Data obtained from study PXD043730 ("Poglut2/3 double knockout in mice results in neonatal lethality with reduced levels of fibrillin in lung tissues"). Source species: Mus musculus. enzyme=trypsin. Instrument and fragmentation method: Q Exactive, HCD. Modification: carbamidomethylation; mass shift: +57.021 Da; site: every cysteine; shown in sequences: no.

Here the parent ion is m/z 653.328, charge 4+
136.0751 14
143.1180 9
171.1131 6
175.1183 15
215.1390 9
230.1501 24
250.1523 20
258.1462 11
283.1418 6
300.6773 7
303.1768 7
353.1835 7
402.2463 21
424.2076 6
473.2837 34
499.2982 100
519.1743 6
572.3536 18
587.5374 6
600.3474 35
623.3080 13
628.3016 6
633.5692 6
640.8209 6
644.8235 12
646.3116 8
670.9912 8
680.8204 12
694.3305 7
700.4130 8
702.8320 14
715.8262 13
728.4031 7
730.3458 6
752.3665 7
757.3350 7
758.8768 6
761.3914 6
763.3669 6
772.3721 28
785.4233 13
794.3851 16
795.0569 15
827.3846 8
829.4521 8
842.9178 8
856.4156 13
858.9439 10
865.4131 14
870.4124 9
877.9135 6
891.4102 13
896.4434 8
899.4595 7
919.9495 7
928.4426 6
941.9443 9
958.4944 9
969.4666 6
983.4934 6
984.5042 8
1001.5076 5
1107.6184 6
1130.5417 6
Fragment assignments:
m/z 175.1183: y1 +R
m/z 303.1768: y2 +Q
m/z 402.2463: y3 +V
m/z 499.2982: y4 +P
m/z 250.1523: y4²⁺
m/z 600.3474: y5 +T
m/z 300.6773: y5²⁺
m/z 728.4031: y6 +Q
m/z 785.4233: y7 +G
m/z 899.4595: y8 +N
m/z 702.8320: y13²⁺
m/z 752.3665: y14²⁺ +V
m/z 230.1501: b2 +TK
m/z 715.8262: b13²⁺
m/z 772.3721: b14²⁺ +I
m/z 856.4156: b16²⁺ +PA
m/z 941.9443: b18²⁺ +NG
m/z 763.3669: b14-H2O²⁺
m/z 215.1390: internal TI
m/z 283.1418: internal PAN
Matches:
1. TKTETITGFQVDAIPANGQTPVQR with a calcium ion in place of two protons (+37.947 Da) (unlocalised) (confidence 90%)
Protein match: Fibronectin (Fn1, P11276)
Position in protein: 1926-1949
Neutral mass: 2609.283 Da